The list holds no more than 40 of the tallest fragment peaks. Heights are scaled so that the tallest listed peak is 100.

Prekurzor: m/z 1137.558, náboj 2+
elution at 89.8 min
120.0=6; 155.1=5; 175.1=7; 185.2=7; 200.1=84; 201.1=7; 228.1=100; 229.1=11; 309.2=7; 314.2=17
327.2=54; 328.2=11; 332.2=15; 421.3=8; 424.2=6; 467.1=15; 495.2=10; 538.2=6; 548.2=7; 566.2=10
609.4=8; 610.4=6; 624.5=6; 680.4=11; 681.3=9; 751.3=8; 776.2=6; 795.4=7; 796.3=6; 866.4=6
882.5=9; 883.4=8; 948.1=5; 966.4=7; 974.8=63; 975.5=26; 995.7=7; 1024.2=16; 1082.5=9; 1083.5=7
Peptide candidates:
* NIVPSFYAGQN[Deamidated]SISDASTFVR | low
* NIVPSFYAGQ[Deamidated]NSISDASTFVR | very low
The peaks do not settle the modification site.
Neutral mass: 2273.101 Da
Assigned peaks (top candidate): 228.1 b2+, 200.1 a2+, 974.8 y18++, 327.2 b3+, 1024.2 y19++, 680.4 y6+, 882.5 y8+, 1082.5 y10+, 609.4 y5+, 421.3 y3+, 175.1 y1+, 309.2 b3-H2O+, 795.4 y7+, 1083.5 y10+ 13C, 120.0 imm F, 424.2 b4+

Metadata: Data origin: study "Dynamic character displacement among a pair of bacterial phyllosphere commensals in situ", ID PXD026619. Species in the dataset: Rhizobium sp. Leaf68 and Sphingomonas sp. Leaf257. Proteolysis: trypsin. Data were collected with HCD fragmentation on Orbitrap Fusion. Expect fragment mass errors of up to 0.5 m/z.